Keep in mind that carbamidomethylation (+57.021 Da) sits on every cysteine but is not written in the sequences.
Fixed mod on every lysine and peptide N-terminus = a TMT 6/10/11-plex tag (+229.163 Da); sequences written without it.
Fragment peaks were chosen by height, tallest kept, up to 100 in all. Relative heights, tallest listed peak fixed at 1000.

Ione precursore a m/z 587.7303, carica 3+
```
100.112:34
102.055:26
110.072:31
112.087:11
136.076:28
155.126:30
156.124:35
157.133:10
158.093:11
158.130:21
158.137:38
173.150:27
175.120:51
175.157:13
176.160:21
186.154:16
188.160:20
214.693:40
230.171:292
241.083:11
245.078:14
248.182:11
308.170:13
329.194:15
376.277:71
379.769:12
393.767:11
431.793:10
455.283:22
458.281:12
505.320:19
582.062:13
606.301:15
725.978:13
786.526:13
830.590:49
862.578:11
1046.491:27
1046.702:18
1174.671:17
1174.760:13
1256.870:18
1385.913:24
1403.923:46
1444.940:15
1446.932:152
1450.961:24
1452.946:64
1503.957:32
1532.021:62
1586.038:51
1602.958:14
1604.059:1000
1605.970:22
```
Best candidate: KQALKEK
Conf.: probable
Runners-up: none in contention
Modifications: only the fixed ones | Monoisotopic mass: 1760.1695 Da | Precursor error: -0.3 ppm | Intensity explained: 20% | Bonds covered: 6 of 6 | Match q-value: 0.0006 | Protein's organism: Homo sapiens | Neutral mass: 1760.169 Da
Fragment assignments: E immonium 102.055, intact tag 230.171, y1 376.277, b3²⁺ 393.767, y3²⁺ 431.793, y2 505.320, precursor-NH3³⁺ 582.062, b3 786.526, y3 862.578, y5 1046.702, y6 1174.760, b5 1256.870, b6 1385.913

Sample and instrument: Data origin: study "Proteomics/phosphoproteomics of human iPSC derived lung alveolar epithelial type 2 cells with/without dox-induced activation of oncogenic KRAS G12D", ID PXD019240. Sample origin: Homo sapiens. Recorded for this sample: strain: iPSC line with NKX2-1 GFP and SFTPC tdTomato reporters; material: iPSC-derived alveolar epithelial type 2 cells; genotype: doxycycline-inducible KRAS G12D in AAVS1; extract: whole proteome; tmt mix: doxycycline vs vehicle. Digestion of the proteins employed trypsin. The spectra were recorded on Q Exactive HF-X. Fragment peaks have been charge-reduced to 1+ wherever their charge could be determined.